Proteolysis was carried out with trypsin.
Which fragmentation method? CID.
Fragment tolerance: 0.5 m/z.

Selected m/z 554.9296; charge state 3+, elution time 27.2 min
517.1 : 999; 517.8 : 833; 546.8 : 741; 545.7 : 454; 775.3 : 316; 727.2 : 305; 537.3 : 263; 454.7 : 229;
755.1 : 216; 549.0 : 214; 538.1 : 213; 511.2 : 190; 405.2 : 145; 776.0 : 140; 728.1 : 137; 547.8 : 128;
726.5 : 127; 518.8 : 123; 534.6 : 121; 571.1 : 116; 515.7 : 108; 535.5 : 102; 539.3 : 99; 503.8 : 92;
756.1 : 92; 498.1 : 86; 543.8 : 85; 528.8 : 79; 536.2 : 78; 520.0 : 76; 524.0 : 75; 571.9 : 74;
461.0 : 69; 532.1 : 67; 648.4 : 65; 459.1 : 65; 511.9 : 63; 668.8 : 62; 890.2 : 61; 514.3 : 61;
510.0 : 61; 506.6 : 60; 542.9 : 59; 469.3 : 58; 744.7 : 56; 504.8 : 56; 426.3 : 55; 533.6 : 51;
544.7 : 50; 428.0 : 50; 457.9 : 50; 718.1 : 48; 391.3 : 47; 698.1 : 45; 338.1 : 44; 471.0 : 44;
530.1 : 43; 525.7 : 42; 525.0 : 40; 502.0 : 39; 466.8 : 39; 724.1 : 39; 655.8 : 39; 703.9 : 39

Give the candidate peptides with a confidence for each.
1. IPGTSDTHVSYSQDR [near certain, 99%]

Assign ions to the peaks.
| m/z | ion |
|---|---|
| 405.2 | b8²⁺ |
| 454.7 | b9²⁺ |
| 498.1 | b10²⁺ |
| 546.8 | y9²⁺ |
| 549.0 | precursor-H2O³⁺ |
| 571.1 | b6 or b11-H2O²⁺ |
| 727.2 | y13²⁺ |
| 755.1 | y6 |
| 756.1 | y6 13C |
| 775.3 | y14²⁺ |

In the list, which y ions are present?
y6, y9, y13 and y14.

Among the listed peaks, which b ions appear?
b8, b9 and b10.

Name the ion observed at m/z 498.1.
For m/z 498.1, the assignment is b10²⁺: the first 10 residues (IPGTSDTHVS), charge 2+.

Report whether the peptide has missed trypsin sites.
There are none.